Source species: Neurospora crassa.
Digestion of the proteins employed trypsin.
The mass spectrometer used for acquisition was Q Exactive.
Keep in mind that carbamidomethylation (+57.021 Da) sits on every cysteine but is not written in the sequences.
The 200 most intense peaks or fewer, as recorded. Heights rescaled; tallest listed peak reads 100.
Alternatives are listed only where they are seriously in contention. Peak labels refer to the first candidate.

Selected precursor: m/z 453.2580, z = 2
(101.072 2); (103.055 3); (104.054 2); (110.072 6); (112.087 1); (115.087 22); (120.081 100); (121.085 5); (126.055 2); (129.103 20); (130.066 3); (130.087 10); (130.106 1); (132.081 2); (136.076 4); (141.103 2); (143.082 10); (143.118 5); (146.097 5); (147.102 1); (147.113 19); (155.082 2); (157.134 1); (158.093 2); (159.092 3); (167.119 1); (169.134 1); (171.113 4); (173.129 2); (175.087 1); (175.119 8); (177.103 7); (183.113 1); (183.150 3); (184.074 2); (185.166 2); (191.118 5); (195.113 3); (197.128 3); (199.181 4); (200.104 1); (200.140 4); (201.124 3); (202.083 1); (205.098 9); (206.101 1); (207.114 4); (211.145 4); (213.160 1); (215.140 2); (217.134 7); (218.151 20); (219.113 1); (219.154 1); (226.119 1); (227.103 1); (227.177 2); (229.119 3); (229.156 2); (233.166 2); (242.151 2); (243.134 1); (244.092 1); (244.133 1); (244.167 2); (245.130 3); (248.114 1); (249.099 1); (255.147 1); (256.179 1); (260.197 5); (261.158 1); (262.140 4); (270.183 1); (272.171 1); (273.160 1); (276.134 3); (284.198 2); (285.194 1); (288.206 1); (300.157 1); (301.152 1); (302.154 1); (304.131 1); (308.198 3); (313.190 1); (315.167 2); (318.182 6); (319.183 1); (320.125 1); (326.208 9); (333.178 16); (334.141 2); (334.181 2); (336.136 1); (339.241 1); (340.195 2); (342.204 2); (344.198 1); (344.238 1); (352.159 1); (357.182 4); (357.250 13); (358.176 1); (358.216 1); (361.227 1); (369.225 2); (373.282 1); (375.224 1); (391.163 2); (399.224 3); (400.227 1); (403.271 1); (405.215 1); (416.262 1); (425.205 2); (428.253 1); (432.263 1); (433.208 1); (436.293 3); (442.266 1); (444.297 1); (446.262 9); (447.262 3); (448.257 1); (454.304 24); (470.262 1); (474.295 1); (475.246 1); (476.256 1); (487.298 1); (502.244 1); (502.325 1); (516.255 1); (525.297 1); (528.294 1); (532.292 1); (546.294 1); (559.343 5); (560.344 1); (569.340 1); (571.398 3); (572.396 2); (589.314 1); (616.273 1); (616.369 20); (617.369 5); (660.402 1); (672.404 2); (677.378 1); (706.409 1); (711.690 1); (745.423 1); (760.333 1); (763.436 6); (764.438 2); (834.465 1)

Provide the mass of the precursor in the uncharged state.
904.501 Da, obtained as 2 × (m/z − 1.00728).

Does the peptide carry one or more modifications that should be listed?
None to report.

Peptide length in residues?
9 residues.

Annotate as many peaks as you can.
a2 115.087
immonium F 120.081
immonium F M+1 121.085
y1-H2O 129.103
y1-NH3 130.087
y1-H2O M+1 130.106
b2 143.082
int GL-CO 143.118
y1 147.113
int GL 171.113
int FG-CO 177.103
int AF-CO 191.118
int LI-CO 199.181
y2-H2O 200.140
y2-NH3 201.124
int FG 205.098
int FG M+1 206.101
y2 218.151
int AF 219.113
y2 M+1 219.154
int LI 227.177
int ID 229.119
int AFG 276.134
int GLI 284.198
int IDA 300.157
y3-H2O 315.167
int FGL 318.182
int FGL M+1 319.183
y3 333.178
y3 M+1 334.181
int LID 342.204
int GLID 399.224
int GLID M+1 400.227
y4-H2O 428.253
y4 446.262
y4 M+1 447.262
y5 559.343
y5 M+1 560.344
y6 616.369
y6 M+1 617.369
y7-H2O 745.423
y7 763.436
y7 M+1 764.438

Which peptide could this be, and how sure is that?
1. AAFGLIDAK	99%

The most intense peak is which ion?
m/z: 120.081 | Ion: immonium F | Description: the immonium ion of phenylalanine

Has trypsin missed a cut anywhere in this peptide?
No, none.

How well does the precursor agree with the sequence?
Taking 453.2582 as the calculated m/z, the error equals -0.4 ppm.

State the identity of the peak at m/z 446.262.
The peak at m/z 446.262 is the ion y4, which here means the last 4 residues (IDAK), charge 1+.